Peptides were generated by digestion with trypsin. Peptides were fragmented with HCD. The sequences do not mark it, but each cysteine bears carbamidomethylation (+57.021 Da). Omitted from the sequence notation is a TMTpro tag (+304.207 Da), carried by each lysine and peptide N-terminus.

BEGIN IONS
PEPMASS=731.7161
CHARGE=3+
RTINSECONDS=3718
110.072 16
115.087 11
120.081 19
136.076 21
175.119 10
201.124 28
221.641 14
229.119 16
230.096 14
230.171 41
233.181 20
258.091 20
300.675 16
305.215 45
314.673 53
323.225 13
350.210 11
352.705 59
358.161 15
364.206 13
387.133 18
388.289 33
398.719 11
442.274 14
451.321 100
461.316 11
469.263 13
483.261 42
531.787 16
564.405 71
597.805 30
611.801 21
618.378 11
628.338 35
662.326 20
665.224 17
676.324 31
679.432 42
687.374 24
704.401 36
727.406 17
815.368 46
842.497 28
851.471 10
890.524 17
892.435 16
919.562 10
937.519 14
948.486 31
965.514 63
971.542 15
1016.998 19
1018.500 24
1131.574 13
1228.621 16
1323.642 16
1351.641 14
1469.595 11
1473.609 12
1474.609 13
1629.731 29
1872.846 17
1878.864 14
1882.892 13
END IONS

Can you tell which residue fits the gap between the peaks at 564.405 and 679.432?
The peaks are 115.027 apart, matching aspartate (D) with residue mass 115.027.

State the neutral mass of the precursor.
Taking the proton mass 1.00728 off the m/z and then multiplying by 3 gives 2192.126 Da.

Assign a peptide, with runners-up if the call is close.
RQDFNPCEYDLK (prob. 0.99)

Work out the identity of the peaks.
451.321 y1 | 564.405 y2 | 679.432 y3 | 842.497 y4 | 971.542 y5 | 1131.574 y6 | 1228.621 y7 | 461.316 b1 | 704.401 b3 | 352.705 b3++ | 851.471 b4 | 965.514 b5 | 483.261 b5++ | 531.787 b6++ | 611.801 b7++ | 1351.641 b8 | 676.324 b8++ | 1629.731 b10 | 815.368 b10++ | 687.374 b3-NH3 | 948.486 b5-NH3 | 937.519 a5 | 1323.642 a8 | 201.124 DL-CO internal | 229.119 DL internal | 230.096 PC-CO internal | 258.091 PC internal | 387.133 PCE internal | 665.224 PCEYD internal | 120.081 F immonium | 136.076 Y immonium | 305.215 intact tag

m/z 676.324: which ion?
Peak at m/z 676.324, assigned b8++: the first 8 residues (RQDFNPCE), charge 2+.

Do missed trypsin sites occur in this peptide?
The enzyme failed to cut after R1, giving a count of 1.

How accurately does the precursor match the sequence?
The mass error is +3.8 ppm, as the calculated m/z is 731.7133.